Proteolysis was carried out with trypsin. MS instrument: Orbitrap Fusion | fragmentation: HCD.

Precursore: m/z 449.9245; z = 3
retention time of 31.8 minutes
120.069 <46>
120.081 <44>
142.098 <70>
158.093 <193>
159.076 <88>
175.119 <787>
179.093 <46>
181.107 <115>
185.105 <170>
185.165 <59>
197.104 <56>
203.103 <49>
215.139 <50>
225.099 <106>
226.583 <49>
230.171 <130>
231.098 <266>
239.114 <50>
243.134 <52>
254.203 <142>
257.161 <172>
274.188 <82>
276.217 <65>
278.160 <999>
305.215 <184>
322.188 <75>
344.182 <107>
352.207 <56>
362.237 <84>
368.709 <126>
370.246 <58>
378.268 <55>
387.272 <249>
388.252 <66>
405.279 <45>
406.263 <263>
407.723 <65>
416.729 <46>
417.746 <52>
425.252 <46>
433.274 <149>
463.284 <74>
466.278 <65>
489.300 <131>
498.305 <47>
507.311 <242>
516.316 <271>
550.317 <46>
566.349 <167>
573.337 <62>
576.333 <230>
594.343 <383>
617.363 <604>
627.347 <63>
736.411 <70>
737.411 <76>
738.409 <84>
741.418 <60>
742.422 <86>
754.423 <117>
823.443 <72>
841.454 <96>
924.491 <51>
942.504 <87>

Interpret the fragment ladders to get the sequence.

The precursor sits at m/z 449.9245 with charge 3+, so the neutral mass is 1346.752 Da.

y ladder (C-terminus first), start = water + proton (19.018):
y1 175.119: +156.101 = R
y2 274.188: +99.069 = V
y3 387.272: +113.084 = L/I
y4 516.316: +129.044 = E
y5 617.363: +101.047 = T
y6 754.423: +137.060 = H
y7 841.454: +87.031 = S
y8 942.504: +101.050 = T
Gap between the last y ion and the whole peptide (MH+): 405.25 = T with the terminal +304.21

b fragments, read from the N-terminus, starting with one proton (1.007):
b1 406.263: +405.256 = T with the terminal +304.21
b2 507.311: +101.048 = T
b3 594.343: +87.032 = S

Matched to [+304.2071]-TTSHTELVR, 1346.748 Da calc. The masses do not tell L from I, so that choice is not read from the ladders.

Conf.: high
Peak labels: {"y1": 175.119, "y5": 617.363, "b3": 594.343, "y4": 516.316, "int TE": 231.098, "b1": 406.263, "y3": 387.272, "b2": 507.311, "b3-H2O": 576.333, "y1-NH3": 158.093, "whole tag": 305.215, "y2-NH3": 257.161, "a3": 566.349, "b2-H2O": 489.300, "y6-H2O++": 368.709, "y6": 754.423, "int TEL": 344.182, "int SH": 225.099, "y7": 841.454, "y8": 942.504, "y2": 274.188, "y7-H2O": 823.443, "y6-H2O": 736.411, "b5-H2O++": 407.723, "y3-NH3": 370.246, "int SH-CO": 197.104, "a1": 378.268, "int EL": 243.134, "y8-H2O": 924.491, "int HT": 239.114, "int EL-CO": 215.139, "int TE-CO": 203.103, "y4-H2O": 498.305, "b5++": 416.729}